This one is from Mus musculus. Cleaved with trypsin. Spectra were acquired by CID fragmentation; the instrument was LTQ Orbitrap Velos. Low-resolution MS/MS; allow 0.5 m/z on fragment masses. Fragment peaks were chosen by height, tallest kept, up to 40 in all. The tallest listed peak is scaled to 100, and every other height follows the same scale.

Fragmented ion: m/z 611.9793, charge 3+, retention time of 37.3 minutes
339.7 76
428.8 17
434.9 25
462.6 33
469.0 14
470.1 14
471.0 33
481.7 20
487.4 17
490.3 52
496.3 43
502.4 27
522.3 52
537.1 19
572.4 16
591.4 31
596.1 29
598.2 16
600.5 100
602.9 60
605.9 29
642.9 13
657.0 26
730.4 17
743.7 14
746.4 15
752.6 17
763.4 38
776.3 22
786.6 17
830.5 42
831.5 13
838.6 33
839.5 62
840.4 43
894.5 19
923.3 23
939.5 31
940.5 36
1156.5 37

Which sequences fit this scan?
(tmt)-LQEYMFDRPYSR, secure, 99%

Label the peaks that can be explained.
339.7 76 y5++
428.8 17 n/a
434.9 25 n/a
462.6 33 n/a
469.0 14 n/a
470.1 14 n/a
471.0 33 y7++
481.7 20 n/a
487.4 17 n/a
490.3 52 n/a
496.3 43 n/a
502.4 27 n/a
522.3 52 y4+
537.1 19 n/a
572.4 16 a3+
591.4 31 n/a
596.1 29 n/a
598.2 16 n/a
600.5 100 b3+
602.9 60 n/a
605.9 29 precursor-H2O+++
642.9 13 n/a
657.0 26 b8++
730.4 17 n/a
743.7 14 n/a
746.4 15 y11++ or b4-NH3+
752.6 17 n/a
763.4 38 b4+
776.3 22 n/a
786.6 17 n/a
830.5 42 b11++
831.5 13 n/a
838.6 33 n/a
839.5 62 n/a
840.4 43 n/a
894.5 19 b5+
923.3 23 n/a
939.5 31 n/a
940.5 36 y7+
1156.5 37 b7+